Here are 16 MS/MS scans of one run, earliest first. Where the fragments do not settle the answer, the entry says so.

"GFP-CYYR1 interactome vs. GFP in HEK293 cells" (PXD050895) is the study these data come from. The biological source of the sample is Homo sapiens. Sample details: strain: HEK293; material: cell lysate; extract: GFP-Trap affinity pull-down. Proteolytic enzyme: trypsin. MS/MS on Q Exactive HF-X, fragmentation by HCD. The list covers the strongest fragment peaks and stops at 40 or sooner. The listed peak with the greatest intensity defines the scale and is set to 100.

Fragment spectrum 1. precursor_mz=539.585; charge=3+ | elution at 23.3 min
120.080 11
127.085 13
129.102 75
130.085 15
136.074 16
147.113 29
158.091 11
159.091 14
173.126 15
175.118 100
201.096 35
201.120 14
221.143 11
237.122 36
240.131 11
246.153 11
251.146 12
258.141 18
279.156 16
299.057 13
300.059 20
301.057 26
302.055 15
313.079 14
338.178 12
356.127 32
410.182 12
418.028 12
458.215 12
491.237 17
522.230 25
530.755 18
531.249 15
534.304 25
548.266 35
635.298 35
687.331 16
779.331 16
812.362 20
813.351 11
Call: LSLHEEEGSSGSEQK
Reliability: 90%
Chemical formula: C65H105N19O29
Explained intensity: 37%
Source protein: Ankyrin-3 (ANK3, Q12955)
Measured neutral mass: 1615.733 Da
Peak assignments:
120.080 11 none
127.085 13 none
129.102 75 y1-H2O
130.085 15 y1-NH3
136.074 16 none
147.113 29 y1
158.091 11 none
159.091 14 none
173.126 15 a2
175.118 100 none
201.096 35 none
201.120 14 b2
221.143 11 none
237.122 36 y4-H2O++
240.131 11 none
246.153 11 none
251.146 12 none
258.141 18 y2-NH3
279.156 16 none
299.057 13 none
300.059 20 none
301.057 26 none
302.055 15 none
313.079 14 none
338.178 12 int(SLH)
356.127 32 none
410.182 12 none
418.028 12 none
458.215 12 none
491.237 17 y4
522.230 25 none
530.755 18 none
531.249 15 y5-NH3
534.304 25 none
548.266 35 y5
635.298 35 y6
687.331 16 none
779.331 16 none
812.362 20 none
813.351 11 none

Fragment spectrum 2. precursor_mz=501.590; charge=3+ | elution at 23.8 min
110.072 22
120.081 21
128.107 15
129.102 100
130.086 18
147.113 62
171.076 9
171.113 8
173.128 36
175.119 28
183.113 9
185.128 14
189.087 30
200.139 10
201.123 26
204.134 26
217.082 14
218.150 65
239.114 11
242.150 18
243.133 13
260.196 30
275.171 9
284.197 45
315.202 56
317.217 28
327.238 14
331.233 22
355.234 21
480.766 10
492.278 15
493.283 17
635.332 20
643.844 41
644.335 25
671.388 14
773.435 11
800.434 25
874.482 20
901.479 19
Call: SEGELLERERER
Reliability: 60%
Measured neutral mass: 1501.748 Da
Peak assignments:
110.072 22 none
120.081 21 none
128.107 15 none
129.102 100 none
130.086 18 none
147.113 62 none
171.076 9 none
171.113 8 none
173.128 36 none
175.119 28 y1
183.113 9 none
185.128 14 none
189.087 30 a2
200.139 10 none
201.123 26 none
204.134 26 none
217.082 14 b2
218.150 65 none
239.114 11 none
242.150 18 none
243.133 13 none
260.196 30 none
275.171 9 none
284.197 45 none
315.202 56 none
317.217 28 none
327.238 14 none
331.233 22 none
355.234 21 none
480.766 10 none
492.278 15 none
493.283 17 none
635.332 20 y10-NH3++
643.844 41 y10++
644.335 25 none
671.388 14 none
773.435 11 none
800.434 25 none
874.482 20 none
901.479 19 none

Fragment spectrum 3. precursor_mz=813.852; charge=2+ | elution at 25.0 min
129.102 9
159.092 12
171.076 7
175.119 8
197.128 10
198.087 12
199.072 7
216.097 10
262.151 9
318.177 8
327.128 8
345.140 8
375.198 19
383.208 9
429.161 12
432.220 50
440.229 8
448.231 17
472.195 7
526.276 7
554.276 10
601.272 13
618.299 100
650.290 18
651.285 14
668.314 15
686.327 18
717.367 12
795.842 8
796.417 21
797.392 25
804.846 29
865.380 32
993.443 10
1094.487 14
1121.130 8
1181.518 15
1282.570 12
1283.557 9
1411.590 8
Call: QSETSTQSQSDWSR
Reliability: 99%
Chemical formula: C64H99N21O29
Explained intensity: 37%
Source protein: Secretion-regulating guanine nucleotide exchange factor (SERGEF, Q9UGK8)
Measured neutral mass: 1625.689 Da
Peak assignments:
129.102 9 none
159.092 12 imm(W)
171.076 7 none
175.119 8 y1
197.128 10 none
198.087 12 b2-H2O
199.072 7 b2-NH3
216.097 10 b2
262.151 9 y2
318.177 8 none
327.128 8 b3-H2O
345.140 8 b3
375.198 19 none
383.208 9 none
429.161 12 b4-NH3
432.220 50 none
440.229 8 none
448.231 17 y3
472.195 7 none
526.276 7 none
554.276 10 none
601.272 13 none
618.299 100 none
650.290 18 y5
651.285 14 none
668.314 15 none
686.327 18 none
717.367 12 none
795.842 8 none
796.417 21 none
797.392 25 none
804.846 29 precursor-H2O++
865.380 32 y7
993.443 10 y8
1094.487 14 y9
1121.130 8 none
1181.518 15 y10
1282.570 12 y11
1283.557 9 none
1411.590 8 none

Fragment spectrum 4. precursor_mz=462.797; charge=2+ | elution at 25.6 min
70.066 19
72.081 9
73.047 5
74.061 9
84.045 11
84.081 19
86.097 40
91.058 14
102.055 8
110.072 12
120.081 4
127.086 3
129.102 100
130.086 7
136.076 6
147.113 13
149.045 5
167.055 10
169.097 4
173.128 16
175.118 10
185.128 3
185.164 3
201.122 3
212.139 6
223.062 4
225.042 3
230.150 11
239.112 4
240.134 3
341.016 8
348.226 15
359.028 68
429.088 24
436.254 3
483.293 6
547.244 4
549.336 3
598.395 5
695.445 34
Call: TKPPQLLK
Reliability: 90%
Chemical formula: C43H77N11O11
Explained intensity: 55%
Source protein: Midasin (MDN1, Q9NU22)
Measured neutral mass: 923.579 Da
Peak assignments:
70.066 19 imm(P)
72.081 9 none
73.047 5 none
74.061 9 a1
84.045 11 imm(Q-NH3)
84.081 19 imm(K-NH3)
86.097 40 imm(L/I)
91.058 14 none
102.055 8 none
110.072 12 none
120.081 4 none
127.086 3 none
129.102 100 y1-H2O
130.086 7 y1-NH3
136.076 6 none
147.113 13 y1
149.045 5 none
167.055 10 none
169.097 4 none
173.128 16 none
175.118 10 none
185.128 3 none
185.164 3 none
201.122 3 none
212.139 6 b2-H2O
223.062 4 none
225.042 3 none
230.150 11 b2
239.112 4 none
240.134 3 none
341.016 8 none
348.226 15 y6++
359.028 68 none
429.088 24 none
436.254 3 int(PPQL)
483.293 6 none
547.244 4 none
549.336 3 int(PPQLL)
598.395 5 y5
695.445 34 y6

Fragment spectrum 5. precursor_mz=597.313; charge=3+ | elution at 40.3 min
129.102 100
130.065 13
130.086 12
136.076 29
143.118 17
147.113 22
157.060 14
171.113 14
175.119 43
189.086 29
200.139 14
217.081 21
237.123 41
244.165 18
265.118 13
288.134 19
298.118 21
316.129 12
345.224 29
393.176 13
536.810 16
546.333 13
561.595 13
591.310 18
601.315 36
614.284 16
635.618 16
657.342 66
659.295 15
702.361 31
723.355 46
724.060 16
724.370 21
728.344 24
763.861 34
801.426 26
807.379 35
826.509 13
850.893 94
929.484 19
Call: VSREMDRETLIDVAR
Reliability: 90%
Chemical formula: C73H128N24O26S
Explained intensity: 16%
Source protein: T-complex protein 1 subunit zeta (CCT6A, P40227)
Measured neutral mass: 1788.917 Da
Peak assignments:
129.102 100 none
130.065 13 none
130.086 12 none
136.076 29 none
143.118 17 none
147.113 22 none
157.060 14 none
171.113 14 none
175.119 43 y1
189.086 29 none
200.139 14 none
217.081 21 none
237.123 41 none
244.165 18 none
265.118 13 none
288.134 19 none
298.118 21 none
316.129 12 none
345.224 29 y3
393.176 13 none
536.810 16 y9++
546.333 13 none
561.595 13 none
591.310 18 precursor-H2O+++
601.315 36 none
614.284 16 none
635.618 16 none
657.342 66 none
659.295 15 none
702.361 31 none
723.355 46 b12++
724.060 16 none
724.370 21 y12++
728.344 24 none
763.861 34 none
801.426 26 none
807.379 35 none
826.509 13 none
850.893 94 none
929.484 19 none

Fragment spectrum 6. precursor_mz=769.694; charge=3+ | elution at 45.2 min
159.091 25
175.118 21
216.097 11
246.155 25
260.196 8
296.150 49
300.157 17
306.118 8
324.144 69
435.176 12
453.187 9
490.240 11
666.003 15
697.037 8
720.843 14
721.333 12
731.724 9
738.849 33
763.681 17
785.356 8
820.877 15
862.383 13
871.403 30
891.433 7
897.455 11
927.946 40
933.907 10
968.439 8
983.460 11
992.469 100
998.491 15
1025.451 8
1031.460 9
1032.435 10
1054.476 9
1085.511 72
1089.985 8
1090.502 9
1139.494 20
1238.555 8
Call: HWELTAEGEEIAREGSHEAR
Reliability: 90%
Chemical formula: C97H147N31O35
Explained intensity: 64%
Source protein: Phenylalanine--tRNA ligase alpha subunit (FARSA, Q9Y285)
Measured neutral mass: 2306.060 Da
Peak assignments:
159.091 25 imm(W)
175.118 21 y1
216.097 11 none
246.155 25 y2
260.196 8 none
296.150 49 a2
300.157 17 none
306.118 8 none
324.144 69 b2
435.176 12 b3-H2O
453.187 9 b3
490.240 11 none
666.003 15 none
697.037 8 none
720.843 14 y13++
721.333 12 none
731.724 9 none
738.849 33 none
763.681 17 none
785.356 8 y7
820.877 15 y15++
862.383 13 none
871.403 30 y16++
891.433 7 none
897.455 11 none
927.946 40 y17++
933.907 10 none
968.439 8 none
983.460 11 y18-H2O++
992.469 100 y18++
998.491 15 none
1025.451 8 none
1031.460 9 b18++
1032.435 10 none
1054.476 9 none
1085.511 72 y19++
1089.985 8 none
1090.502 9 none
1139.494 20 none
1238.555 8 none

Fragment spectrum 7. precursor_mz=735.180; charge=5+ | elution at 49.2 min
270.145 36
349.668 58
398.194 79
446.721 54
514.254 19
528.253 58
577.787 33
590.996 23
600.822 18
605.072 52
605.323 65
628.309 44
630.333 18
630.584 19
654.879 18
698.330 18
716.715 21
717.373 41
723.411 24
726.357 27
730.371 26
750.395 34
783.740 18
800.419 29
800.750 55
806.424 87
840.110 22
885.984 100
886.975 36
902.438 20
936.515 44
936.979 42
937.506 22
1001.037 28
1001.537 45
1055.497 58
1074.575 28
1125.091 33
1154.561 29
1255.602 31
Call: MSREPPPPYVTPATFETPEVHAGTGVVGNKPRPR
Reliability: 90%
Chemical formula: C163H255N47O48S
Explained intensity: 66%
Source protein: Splicing factor ESS-2 homolog (ESS2, Q96DF8)
Measured neutral mass: 3670.864 Da
Peak assignments:
270.145 36 int(TPA)
349.668 58 b6++
398.194 79 b7++
446.721 54 b8++
514.254 19 none
528.253 58 b9++
577.787 33 b10++
590.996 23 y17+++
600.822 18 none
605.072 52 none
605.323 65 none
628.309 44 b11++
630.333 18 none
630.584 19 none
654.879 18 y13++
698.330 18 b6
716.715 21 y20+++
717.373 41 none
723.411 24 y14++
726.357 27 none
730.371 26 none
750.395 34 y21+++
783.740 18 none
800.419 29 none
800.750 55 none
806.424 87 y23+++
840.110 22 y24+++
885.984 100 y17++
886.975 36 none
902.438 20 none
936.515 44 y18++
936.979 42 none
937.506 22 none
1001.037 28 y19++
1001.537 45 y19++ M+1
1055.497 58 b9
1074.575 28 y20++
1125.091 33 y21++
1154.561 29 b10
1255.602 31 b11

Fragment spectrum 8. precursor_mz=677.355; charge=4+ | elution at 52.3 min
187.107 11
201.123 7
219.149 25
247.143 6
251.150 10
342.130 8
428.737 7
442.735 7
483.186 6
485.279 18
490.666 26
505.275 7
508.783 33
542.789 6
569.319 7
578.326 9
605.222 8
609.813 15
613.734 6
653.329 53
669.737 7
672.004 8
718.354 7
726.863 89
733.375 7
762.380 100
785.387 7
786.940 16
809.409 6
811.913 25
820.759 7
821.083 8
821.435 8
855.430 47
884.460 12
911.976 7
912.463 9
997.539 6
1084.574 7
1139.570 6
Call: FVGHTKDVLSVAFSSDNRQIVSGSR
Reliability: 90%
Chemical formula: C117H188N36O38
Explained intensity: 73%
Source protein: Small ribosomal subunit protein RACK1 (RACK1, P63244)
Measured neutral mass: 2705.391 Da
Peak assignments:
187.107 11 int(SV)
201.123 7 int(LS)
219.149 25 a2
247.143 6 b2
251.150 10 none
342.130 8 none
428.737 7 none
442.735 7 b8++
483.186 6 none
485.279 18 none
490.666 26 none
505.275 7 y5
508.783 33 y9++
542.789 6 b10++
569.319 7 none
578.326 9 none
605.222 8 none
609.813 15 y11++
613.734 6 none
653.329 53 y12++
669.737 7 none
672.004 8 none
718.354 7 y13-NH3++
726.863 89 y13++
733.375 7 none
762.380 100 y14++
785.387 7 b7
786.940 16 none
809.409 6 none
811.913 25 y15++
820.759 7 y23+++
821.083 8 none
821.435 8 none
855.430 47 y16++
884.460 12 b8
911.976 7 y17++
912.463 9 none
997.539 6 b9
1084.574 7 b10
1139.570 6 none

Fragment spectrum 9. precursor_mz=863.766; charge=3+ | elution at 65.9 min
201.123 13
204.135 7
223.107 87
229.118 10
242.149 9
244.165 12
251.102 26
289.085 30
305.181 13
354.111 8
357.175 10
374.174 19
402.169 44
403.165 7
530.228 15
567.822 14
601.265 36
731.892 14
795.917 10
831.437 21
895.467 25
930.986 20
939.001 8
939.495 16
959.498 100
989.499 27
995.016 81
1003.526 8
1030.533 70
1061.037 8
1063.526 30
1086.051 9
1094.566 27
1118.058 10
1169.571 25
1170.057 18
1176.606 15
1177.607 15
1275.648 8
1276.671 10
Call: (ac)-MDLQAAGAQAQGAAEPSRGPPLPSAR
Reliability: 90%
Chemical formula: C108H177N35O37S
Explained intensity: 62%
Source protein: Coordinator of PRMT5 and differentiation stimulator (COPRS, Q9NQ92)
Measured neutral mass: 2588.276 Da
Peak assignments:
201.123 13 int(DL-CO)
204.135 7 none
223.107 87 none
229.118 10 int(DL)
242.149 9 int(LQ)
244.165 12 none
251.102 26 none
289.085 30 b2
305.181 13 none
354.111 8 none
357.175 10 int(DLQ)
374.174 19 a3
402.169 44 b3
403.165 7 none
530.228 15 b4
567.822 14 y11++
601.265 36 b5
731.892 14 y15++
795.917 10 y16++
831.437 21 y17++
895.467 25 y18++
930.986 20 y19++
939.001 8 none
939.495 16 none
959.498 100 y20++
989.499 27 none
995.016 81 y21++
1003.526 8 none
1030.533 70 y22++
1061.037 8 none
1063.526 30 none
1086.051 9 y23-NH3++
1094.566 27 y23++
1118.058 10 none
1169.571 25 none
1170.057 18 none
1176.606 15 none
1177.607 15 none
1275.648 8 none
1276.671 10 none

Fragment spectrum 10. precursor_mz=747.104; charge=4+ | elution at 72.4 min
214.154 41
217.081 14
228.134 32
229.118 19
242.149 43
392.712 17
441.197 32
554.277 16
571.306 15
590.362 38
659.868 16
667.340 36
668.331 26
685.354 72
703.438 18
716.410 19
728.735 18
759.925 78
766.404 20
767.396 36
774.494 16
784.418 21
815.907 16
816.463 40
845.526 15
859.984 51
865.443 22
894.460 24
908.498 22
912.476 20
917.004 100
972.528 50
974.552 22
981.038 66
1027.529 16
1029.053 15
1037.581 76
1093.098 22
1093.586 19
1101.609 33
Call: IDINMSGFNETDDLKRAESM(ox)LQQADK
Reliability: 55%
Next best: IDINM(ox)SGFNETDDLKRAESMLQQADK 5%
Measured neutral mass: 2984.387 Da
Peak assignments (first sequence):
214.154 41 none
217.081 14 none
228.134 32 none
229.118 19 b2
242.149 43 none
392.712 17 none
441.197 32 none
554.277 16 none
571.306 15 none
590.362 38 none
659.868 16 none
667.340 36 none
668.331 26 none
685.354 72 y6-NH3
703.438 18 none
716.410 19 none
728.735 18 none
759.925 78 none
766.404 20 none
767.396 36 y13++
774.494 16 none
784.418 21 none
815.907 16 y14-H2O++
816.463 40 none
845.526 15 none
859.984 51 none
865.443 22 none
894.460 24 none
908.498 22 none
912.476 20 none
917.004 100 none
972.528 50 none
974.552 22 none
981.038 66 none
1027.529 16 none
1029.053 15 none
1037.581 76 none
1093.098 22 none
1093.586 19 none
1101.609 33 none

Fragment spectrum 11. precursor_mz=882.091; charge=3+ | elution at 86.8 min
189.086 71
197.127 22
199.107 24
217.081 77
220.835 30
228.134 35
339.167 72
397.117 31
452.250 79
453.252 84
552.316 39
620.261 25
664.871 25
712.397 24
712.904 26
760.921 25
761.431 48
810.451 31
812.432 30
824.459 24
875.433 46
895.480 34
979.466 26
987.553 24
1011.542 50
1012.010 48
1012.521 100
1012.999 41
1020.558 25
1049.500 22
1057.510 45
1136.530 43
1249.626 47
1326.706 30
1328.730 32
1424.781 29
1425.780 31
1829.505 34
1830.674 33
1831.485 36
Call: SESGGLGVSMVEYVLSSSPGDSCLRK
Reliability: 90%
Chemical formula: C110H182N30O41S2
Explained intensity: 23%
Source protein: Pumilio homolog 1 (PUM1, Q14671)
Measured neutral mass: 2643.251 Da
Peak assignments:
189.086 71 a2
197.127 22 none
199.107 24 none
217.081 77 b2
220.835 30 none
228.134 35 int(GGL)
339.167 72 none
397.117 31 none
452.250 79 none
453.252 84 none
552.316 39 none
620.261 25 none
664.871 25 none
712.397 24 none
712.904 26 none
760.921 25 none
761.431 48 none
810.451 31 none
812.432 30 none
824.459 24 none
875.433 46 y8
895.480 34 none
979.466 26 y18++
987.553 24 none
1011.542 50 none
1012.010 48 none
1012.521 100 none
1012.999 41 none
1020.558 25 none
1049.500 22 y10
1057.510 45 y20++
1136.530 43 y11
1249.626 47 none
1326.706 30 none
1328.730 32 none
1424.781 29 none
1425.780 31 none
1829.505 34 none
1830.674 33 none
1831.485 36 none

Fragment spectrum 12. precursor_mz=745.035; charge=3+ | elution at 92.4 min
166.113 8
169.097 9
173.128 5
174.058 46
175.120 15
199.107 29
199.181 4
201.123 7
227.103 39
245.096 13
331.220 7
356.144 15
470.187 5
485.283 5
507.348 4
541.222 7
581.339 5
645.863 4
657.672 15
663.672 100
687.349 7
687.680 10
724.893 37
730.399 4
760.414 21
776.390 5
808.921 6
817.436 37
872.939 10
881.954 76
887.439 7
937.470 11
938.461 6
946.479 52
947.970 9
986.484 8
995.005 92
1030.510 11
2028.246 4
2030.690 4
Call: (ac)-MAPEENAGTELLLQSFERR
Reliability: 99%
Chemical formula: C95H153N27O33S
Explained intensity: 87%
Source protein: Protein-lysine N-methyltransferase EEF2KMT (EEF2KMT, Q96G04)
Measured neutral mass: 2232.083 Da
Peak assignments:
166.113 8 y2++
169.097 9 int(AP)
173.128 5 none
174.058 46 b1
175.120 15 y1
199.107 29 int(PE-CO)
199.181 4 none
201.123 7 none
227.103 39 int(PE)
245.096 13 b2
331.220 7 y2
356.144 15 int(PEE)
470.187 5 int(PEEN)
485.283 5 none
507.348 4 none
541.222 7 int(PEENA)
581.339 5 y9++
645.863 4 y10++
657.672 15 none
663.672 100 y17+++
687.349 7 y18+++
687.680 10 y18+++ M+1
724.893 37 y12++
730.399 4 none
760.414 21 y13++
776.390 5 none
808.921 6 y14-NH3++
817.436 37 y14++
872.939 10 none
881.954 76 y15++
887.439 7 none
937.470 11 y16-H2O++
938.461 6 none
946.479 52 y16++
947.970 9 none
986.484 8 y17-NH3++
995.005 92 y17++
1030.510 11 none
2028.246 4 none
2030.690 4 none

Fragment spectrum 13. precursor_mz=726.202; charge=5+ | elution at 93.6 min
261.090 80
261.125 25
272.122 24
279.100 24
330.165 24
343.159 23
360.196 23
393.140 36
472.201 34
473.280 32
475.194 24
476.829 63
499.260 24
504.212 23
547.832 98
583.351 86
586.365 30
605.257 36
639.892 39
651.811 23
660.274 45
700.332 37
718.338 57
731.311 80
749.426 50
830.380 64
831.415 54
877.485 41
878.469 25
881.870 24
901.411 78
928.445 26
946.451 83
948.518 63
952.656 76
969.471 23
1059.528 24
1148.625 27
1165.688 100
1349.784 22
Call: TIHFPSGQTLDVFEAAELYQKEGIPLIILAGKK
Reliability: 60%
Measured neutral mass: 3625.974 Da
Peak assignments:
261.090 80 none
261.125 25 none
272.122 24 none
279.100 24 none
330.165 24 none
343.159 23 none
360.196 23 none
393.140 36 none
472.201 34 none
473.280 32 none
475.194 24 none
476.829 63 y9++
499.260 24 b4
504.212 23 none
547.832 98 none
583.351 86 none
586.365 30 none
605.257 36 none
639.892 39 none
651.811 23 none
660.274 45 none
700.332 37 none
718.338 57 none
731.311 80 none
749.426 50 none
830.380 64 none
831.415 54 none
877.485 41 none
878.469 25 none
881.870 24 none
901.411 78 none
928.445 26 none
946.451 83 none
948.518 63 none
952.656 76 y9
969.471 23 b9
1059.528 24 none
1148.625 27 none
1165.688 100 none
1349.784 22 none

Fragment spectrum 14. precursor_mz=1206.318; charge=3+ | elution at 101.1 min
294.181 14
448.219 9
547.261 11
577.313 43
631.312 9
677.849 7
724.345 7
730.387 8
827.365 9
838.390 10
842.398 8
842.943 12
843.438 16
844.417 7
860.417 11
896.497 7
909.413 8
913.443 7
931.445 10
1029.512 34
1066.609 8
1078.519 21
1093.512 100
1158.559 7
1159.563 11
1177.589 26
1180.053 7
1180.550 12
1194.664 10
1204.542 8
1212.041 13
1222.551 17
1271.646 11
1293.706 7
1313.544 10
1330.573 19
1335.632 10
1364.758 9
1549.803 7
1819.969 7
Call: SLEDALRQTASVTLQAIAAQNAAVQAVNAHSNILK
Reliability: 60%
Measured neutral mass: 3615.932 Da
Peak assignments:
294.181 14 none
448.219 9 none
547.261 11 none
577.313 43 none
631.312 9 none
677.849 7 b13-H2O++
724.345 7 none
730.387 8 none
827.365 9 none
838.390 10 none
842.398 8 none
842.943 12 b16++
843.438 16 b16++ M+1
844.417 7 none
860.417 11 none
896.497 7 y8
909.413 8 none
913.443 7 none
931.445 10 none
1029.512 34 none
1066.609 8 y10
1078.519 21 none
1093.512 100 none
1158.559 7 none
1159.563 11 none
1177.589 26 none
1180.053 7 none
1180.550 12 none
1194.664 10 y11
1204.542 8 none
1212.041 13 none
1222.551 17 none
1271.646 11 b12
1293.706 7 y12
1313.544 10 none
1330.573 19 none
1335.632 10 none
1364.758 9 y13
1549.803 7 none
1819.969 7 y18

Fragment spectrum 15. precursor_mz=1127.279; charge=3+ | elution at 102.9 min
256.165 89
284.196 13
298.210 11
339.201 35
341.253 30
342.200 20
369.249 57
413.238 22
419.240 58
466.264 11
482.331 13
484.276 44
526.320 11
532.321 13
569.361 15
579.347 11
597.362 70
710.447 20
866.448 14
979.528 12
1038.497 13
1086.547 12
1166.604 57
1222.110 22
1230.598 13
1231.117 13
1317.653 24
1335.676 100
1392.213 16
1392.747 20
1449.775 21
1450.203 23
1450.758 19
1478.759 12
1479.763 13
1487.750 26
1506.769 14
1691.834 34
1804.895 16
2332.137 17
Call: IAALLDLPIQPTTEVLGFGLGSSTSTQHLPFR
Reliability: 90%
Chemical formula: C154H247N39O46
Explained intensity: 72%
Source protein: Protein CLEC16A (CLEC16A, Q2KHT3)
Measured neutral mass: 3378.815 Da
Peak assignments:
256.165 89 b3
284.196 13 none
298.210 11 int(ALL)
339.201 35 int(PIQ)
341.253 30 a4
342.200 20 int(LLD)
369.249 57 b4
413.238 22 int(ALLD)
419.240 58 y3
466.264 11 none
482.331 13 b5
484.276 44 none
526.320 11 none
532.321 13 y4
569.361 15 a6
579.347 11 b6-H2O
597.362 70 b6
710.447 20 b7
866.448 14 none
979.528 12 none
1038.497 13 none
1086.547 12 none
1166.604 57 y22++
1222.110 22 y23-NH3++
1230.598 13 none
1231.117 13 none
1317.653 24 y12
1335.676 100 y25++
1392.213 16 y26++
1392.747 20 none
1449.775 21 y27++
1450.203 23 none
1450.758 19 none
1478.759 12 none
1479.763 13 none
1487.750 26 y14
1506.769 14 none
1691.834 34 y16
1804.895 16 none
2332.137 17 none

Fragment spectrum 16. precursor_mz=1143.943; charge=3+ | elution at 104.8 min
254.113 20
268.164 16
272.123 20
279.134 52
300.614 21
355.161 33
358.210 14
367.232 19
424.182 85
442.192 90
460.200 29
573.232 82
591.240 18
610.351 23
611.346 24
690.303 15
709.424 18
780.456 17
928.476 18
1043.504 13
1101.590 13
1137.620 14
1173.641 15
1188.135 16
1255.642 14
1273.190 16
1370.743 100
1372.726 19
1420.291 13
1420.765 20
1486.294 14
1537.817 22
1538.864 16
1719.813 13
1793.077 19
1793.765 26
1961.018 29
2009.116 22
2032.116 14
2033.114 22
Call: (ac)-AASTSMVPVAVTAAVAPVLSINSDFSDLREIKK
Reliability: 60%
Measured neutral mass: 3428.807 Da
Peak assignments:
254.113 20 b3-H2O
268.164 16 int(PVA)
272.123 20 b3
279.134 52 none
300.614 21 none
355.161 33 b4-H2O
358.210 14 none
367.232 19 int(VPVA)
424.182 85 none
442.192 90 b5-H2O
460.200 29 b5
573.232 82 b6-H2O
591.240 18 b6
610.351 23 none
611.346 24 none
690.303 15 b7
709.424 18 none
780.456 17 none
928.476 18 none
1043.504 13 none
1101.590 13 y20++
1137.620 14 none
1173.641 15 none
1188.135 16 none
1255.642 14 none
1273.190 16 none
1370.743 100 y26++
1372.726 19 none
1420.291 13 y27++
1420.765 20 none
1486.294 14 none
1537.817 22 none
1538.864 16 none
1719.813 13 none
1793.077 19 none
1793.765 26 none
1961.018 29 y17
2009.116 22 none
2032.116 14 y18
2033.114 22 y18 M+1